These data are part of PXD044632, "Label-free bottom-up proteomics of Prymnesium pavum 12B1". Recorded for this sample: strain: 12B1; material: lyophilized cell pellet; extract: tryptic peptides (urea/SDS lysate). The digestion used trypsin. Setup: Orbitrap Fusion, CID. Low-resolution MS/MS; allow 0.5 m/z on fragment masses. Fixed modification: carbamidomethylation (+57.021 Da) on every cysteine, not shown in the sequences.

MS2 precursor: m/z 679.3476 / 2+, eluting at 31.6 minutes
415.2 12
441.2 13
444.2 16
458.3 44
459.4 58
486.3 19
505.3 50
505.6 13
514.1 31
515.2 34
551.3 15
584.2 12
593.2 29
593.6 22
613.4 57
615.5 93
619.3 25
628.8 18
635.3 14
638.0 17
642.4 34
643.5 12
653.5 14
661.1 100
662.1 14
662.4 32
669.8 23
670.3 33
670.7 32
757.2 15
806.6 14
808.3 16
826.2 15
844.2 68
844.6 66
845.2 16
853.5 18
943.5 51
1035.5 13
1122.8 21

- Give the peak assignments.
  y5 at 505.3; y6 at 642.4; y7 at 757.2; y8 at 844.2; y9 at 943.5; y12++ at 628.8; b4 at 415.2; b5 at 514.1; b8 at 853.5; a5 at 486.3; precursor-H2O++ at 670.3; y6 iso1 at 643.5

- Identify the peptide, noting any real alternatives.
  TALEVSDHSTVAK - 99%